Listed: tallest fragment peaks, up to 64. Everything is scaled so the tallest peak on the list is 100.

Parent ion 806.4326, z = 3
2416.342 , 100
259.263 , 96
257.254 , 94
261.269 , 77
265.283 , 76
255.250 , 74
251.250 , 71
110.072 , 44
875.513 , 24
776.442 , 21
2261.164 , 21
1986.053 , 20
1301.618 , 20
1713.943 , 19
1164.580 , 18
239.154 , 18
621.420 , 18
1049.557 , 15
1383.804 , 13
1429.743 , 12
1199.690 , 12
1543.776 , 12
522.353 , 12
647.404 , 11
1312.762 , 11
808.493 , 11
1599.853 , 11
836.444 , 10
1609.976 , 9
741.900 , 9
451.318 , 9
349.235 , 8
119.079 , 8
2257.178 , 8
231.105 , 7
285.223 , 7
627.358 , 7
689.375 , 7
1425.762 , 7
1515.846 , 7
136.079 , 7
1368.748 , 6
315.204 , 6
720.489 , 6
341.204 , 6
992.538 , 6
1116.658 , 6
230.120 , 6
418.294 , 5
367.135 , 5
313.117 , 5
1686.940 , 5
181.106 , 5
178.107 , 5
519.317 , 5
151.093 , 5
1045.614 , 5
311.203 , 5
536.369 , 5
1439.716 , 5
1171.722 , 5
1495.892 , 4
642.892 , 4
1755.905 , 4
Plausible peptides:
- [TMTpro]-ITQEVLGAHDGGVFGLC[Carbamidomethyl]ALR (99%)
Calculated mass: 2416.2858 Da; Precursor mass error: -4.0 ppm; Share of listed intensity explained: 19%; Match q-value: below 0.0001; Precursor neutral mass: 2416.276 Da; Residues the ladder does not order: T2-Q3, L6-G7, G15-R20
Annotated peaks: 110.072 -> H immonium | 418.294 -> b1 | 627.358 -> b9^2+ | 647.404 -> b3 | 689.375 -> y6 | 741.900 -> b12^2+ | 776.442 -> b4 | 836.444 -> y7 | 875.513 -> b5 | 992.538 -> y9 | 1045.614 -> b7 | 1049.557 -> y10 | 1116.658 -> b8 | 1164.580 -> y11 | 1301.618 -> y12 | 1368.748 -> b10 | 1425.762 -> b11

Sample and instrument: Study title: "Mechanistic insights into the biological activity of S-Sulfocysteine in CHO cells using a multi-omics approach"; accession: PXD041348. Taxonomy: Cricetulus griseus. Sample conditions: run type: fraction series; strain: CHO-K1 GS; material: cells; extract: tryptic peptides, high pH reversed-phase fraction; fraction: fraction 4. Digestion protease: trypsin. MS used: timsTOF Pro.